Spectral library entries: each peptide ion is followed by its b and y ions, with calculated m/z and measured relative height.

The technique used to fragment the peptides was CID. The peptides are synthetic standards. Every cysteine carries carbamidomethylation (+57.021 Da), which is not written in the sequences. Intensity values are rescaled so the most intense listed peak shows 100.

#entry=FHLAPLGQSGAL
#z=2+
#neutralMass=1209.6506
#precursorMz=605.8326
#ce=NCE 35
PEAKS
> [203.139, 2] <y(2)>
> [260.160, 2] <y(3)>
> [285.135, 4] <b(2)>
> [347.193, 5] <y(4)>
> [398.219, 8] <b(3)>
> [432.740, 2] <b(8)++>
> [469.256, 25] <b(4)>
> [475.251, 4] <y(5)>
> [476.256, 3] <b(9)++>
> [504.767, 17] <b(10)++>
> [532.273, 10] <y(6)>
> [540.285, 100] <b(11)++>
> [566.309, 2] <b(5)>
> [645.357, 1] <y(7)>
> [679.393, 10] <b(6)>
> [736.414, 3] <b(7)>
> [742.409, 35] <y(8)>
> [813.446, 4] <y(9)>
> [864.473, 16] <b(8)>
> [926.531, 2] <y(10)>
> [951.505, 12] <b(9)>
> [1008.526, 6] <b(10)>
> [1079.563, 6] <b(11)>
END

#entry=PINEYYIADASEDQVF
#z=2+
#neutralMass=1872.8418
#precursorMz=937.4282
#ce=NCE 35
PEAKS
> [454.230, 7] <b(4)>
> [508.240, 7] <y(4)>
> [617.293, 24] <b(5)>
> [637.283, 10] <y(5)>
> [724.315, 34] <y(6)>
> [780.356, 62] <b(6)>
> [795.352, 28] <y(7)>
> [893.440, 100] <b(7)>
> [910.379, 69] <y(8)>
> [964.477, 55] <b(8)>
> [981.416, 65] <y(9)>
> [1079.504, 45] <b(9)>
> [1094.500, 55] <y(10)>
> [1150.542, 45] <b(10)>
> [1237.573, 17] <b(11)>
> [1257.563, 24] <y(11)>
> [1366.616, 14] <b(12)>
> [1481.643, 3] <b(13)>
> [1609.702, 10] <b(14)>
END

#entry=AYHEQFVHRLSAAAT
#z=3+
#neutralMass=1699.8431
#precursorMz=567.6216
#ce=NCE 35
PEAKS
> [191.103, 1] <y(2)>
> [372.167, 1] <b(3)>
> [584.786, 2] <b(9)++>
> [641.328, 3] <b(10)++>
> [665.349, 2] <y(12)++>
> [684.844, 4] <b(11)++>
> [720.363, 9] <b(12)++>
> [733.879, 6] <y(13)++>
> [755.881, 57] <b(13)++>
> [791.400, 100] <b(14)++>
> [826.453, 2] <y(8)>
END

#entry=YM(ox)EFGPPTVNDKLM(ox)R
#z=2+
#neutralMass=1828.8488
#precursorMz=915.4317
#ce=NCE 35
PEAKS
> [563.333, 50] <y(4)>
> [593.816, 17] <y(10)++>
> [622.327, 17] <y(11)++>
> [695.861, 50] <y(12)++>
> [760.382, 50] <y(13)++>
> [792.403, 50] <y(6)>
> [1186.625, 100] <y(10)>
> [1243.646, 67] <y(11)>
> [1267.530, 33] <b(11)>
END